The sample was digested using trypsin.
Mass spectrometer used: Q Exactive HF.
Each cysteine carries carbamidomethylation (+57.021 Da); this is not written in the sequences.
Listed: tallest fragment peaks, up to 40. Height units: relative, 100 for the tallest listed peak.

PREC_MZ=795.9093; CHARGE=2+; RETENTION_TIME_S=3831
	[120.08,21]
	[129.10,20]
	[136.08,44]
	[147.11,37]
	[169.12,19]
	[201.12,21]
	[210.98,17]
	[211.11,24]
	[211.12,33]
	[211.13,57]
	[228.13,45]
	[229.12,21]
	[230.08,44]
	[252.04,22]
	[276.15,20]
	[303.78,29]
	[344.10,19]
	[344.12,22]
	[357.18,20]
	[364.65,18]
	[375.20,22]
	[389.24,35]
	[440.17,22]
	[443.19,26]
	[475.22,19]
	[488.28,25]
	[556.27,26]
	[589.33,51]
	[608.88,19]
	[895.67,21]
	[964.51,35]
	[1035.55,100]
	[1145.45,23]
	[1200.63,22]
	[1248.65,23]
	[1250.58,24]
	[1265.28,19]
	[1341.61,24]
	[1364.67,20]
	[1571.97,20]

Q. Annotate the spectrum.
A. y1+ at 147.11 | y4+ at 375.20 | y5+ at 488.28 | y6+ at 589.33 | y9+ at 964.51 | y10+ at 1035.55 | y12+ at 1248.65 | b2+ at 228.13 | b5+ at 556.27 | y1-H2O+ at 129.10 | b2-NH3+ at 211.11 | b4-NH3+ at 440.17 | internal-NDN at 344.12 | internal-NDNV at 443.19 | Imm-F at 120.08

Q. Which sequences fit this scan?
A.
* INDNVADFITLNGGK (confidence 99%)

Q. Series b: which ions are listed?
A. b2 and b5.

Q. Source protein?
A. Melanotransferrin-like (LOC116296457, A0A6P8HY86, Actinia tenebrosa), residues 71 to 85.

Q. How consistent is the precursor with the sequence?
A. The computed m/z is 795.9097; the error is therefore -0.6 ppm.

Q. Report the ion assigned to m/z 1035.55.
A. m/z 1035.55: y10+, the last 10 residues (ADFITLNGGK), charge 1+.